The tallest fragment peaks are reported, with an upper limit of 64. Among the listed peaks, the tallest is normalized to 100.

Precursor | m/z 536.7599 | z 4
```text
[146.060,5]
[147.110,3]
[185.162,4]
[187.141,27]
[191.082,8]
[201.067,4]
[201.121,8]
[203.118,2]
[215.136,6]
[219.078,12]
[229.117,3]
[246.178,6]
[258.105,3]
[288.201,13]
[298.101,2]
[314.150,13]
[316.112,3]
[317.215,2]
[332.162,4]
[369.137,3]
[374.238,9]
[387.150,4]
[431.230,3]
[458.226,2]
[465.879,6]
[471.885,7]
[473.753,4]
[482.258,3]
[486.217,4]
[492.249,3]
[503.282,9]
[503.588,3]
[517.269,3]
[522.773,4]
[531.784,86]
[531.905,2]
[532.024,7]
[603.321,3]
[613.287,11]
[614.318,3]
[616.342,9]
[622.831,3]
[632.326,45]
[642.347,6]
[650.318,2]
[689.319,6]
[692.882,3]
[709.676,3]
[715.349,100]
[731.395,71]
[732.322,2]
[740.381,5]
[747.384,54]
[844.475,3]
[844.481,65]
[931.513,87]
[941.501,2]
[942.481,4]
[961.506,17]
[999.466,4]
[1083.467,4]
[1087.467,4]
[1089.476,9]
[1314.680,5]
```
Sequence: TRDEETIEDITTHQSVNR
ID confidence: 0.90
Mods: none; Formula: C86H142N28O36; Calculated monoisotopic mass: 2143.0142 Da; Precursor error: -1.7 ppm; Bond coverage: 6 of 17; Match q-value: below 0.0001; Protein's organism: Cuniculiplasma divulgatum; Precursor neutral mass: 2143.010 Da; Residues the ladder does not order: T1-T6, E8-D9, Q14-R18
Labelled peaks: 603.32 = y5, 650.32 = y11^2, 715.35 = precursor^3, 732.32 = b6, 740.38 = y6, 942.48 = y8, 1089.48 = b9

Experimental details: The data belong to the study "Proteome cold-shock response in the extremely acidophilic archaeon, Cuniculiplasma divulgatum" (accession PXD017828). The sample was prepared from Cuniculiplasma divulgatum. Recorded for this sample: strain: S5 (JCM 30642T); material: cells; medium: modified DSMZ medium 88. The proteins had been digested by trypsin.